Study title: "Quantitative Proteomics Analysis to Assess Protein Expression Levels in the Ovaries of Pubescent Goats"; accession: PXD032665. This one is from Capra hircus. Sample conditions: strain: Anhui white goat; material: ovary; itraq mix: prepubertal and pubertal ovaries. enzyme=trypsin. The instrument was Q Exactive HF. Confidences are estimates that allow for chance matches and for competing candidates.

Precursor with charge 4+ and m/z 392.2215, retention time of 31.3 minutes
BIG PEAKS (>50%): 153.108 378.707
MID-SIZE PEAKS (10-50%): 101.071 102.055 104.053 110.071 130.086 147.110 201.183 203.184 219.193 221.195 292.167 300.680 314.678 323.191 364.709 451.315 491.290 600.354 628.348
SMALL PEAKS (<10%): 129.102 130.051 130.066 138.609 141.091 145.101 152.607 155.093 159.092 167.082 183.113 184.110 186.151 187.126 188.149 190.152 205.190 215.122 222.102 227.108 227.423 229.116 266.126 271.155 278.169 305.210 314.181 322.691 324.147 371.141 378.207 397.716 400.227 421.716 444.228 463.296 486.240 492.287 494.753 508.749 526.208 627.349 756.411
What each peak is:
| m/z | ion |
|---|---|
| 451.315 | y1 +K[iTRAQ8plex] |
| 491.290 | b1 +[iTRAQ8plex]-W |
| 628.348 | b2 +H |
| 314.678 | b2++ |
| 756.411 | b3 +Q |
| 378.707 | b3++ |
| 444.228 | b4++ +M |
| 508.749 | b5++ +E |
| 463.296 | a1 |
| 600.354 | a2 |
| 526.208 | int HQME |
| 101.071 | imm(Q) |
| 102.055 | imm(E) |
| 104.053 | imm(M) |
| 110.071 | imm(H) |
| 159.092 | imm(W) |
| 305.210 | intact tag |
Top hit: [iTRAQ8plex]-WHQMEVK[iTRAQ8plex]
Confidence: 99%
Modified residues: an iTRAQ 8-plex tag on the N-terminus and an iTRAQ 8-plex tag on K7
Elemental formula: C57[13C]14H112N18[15N]2O17S
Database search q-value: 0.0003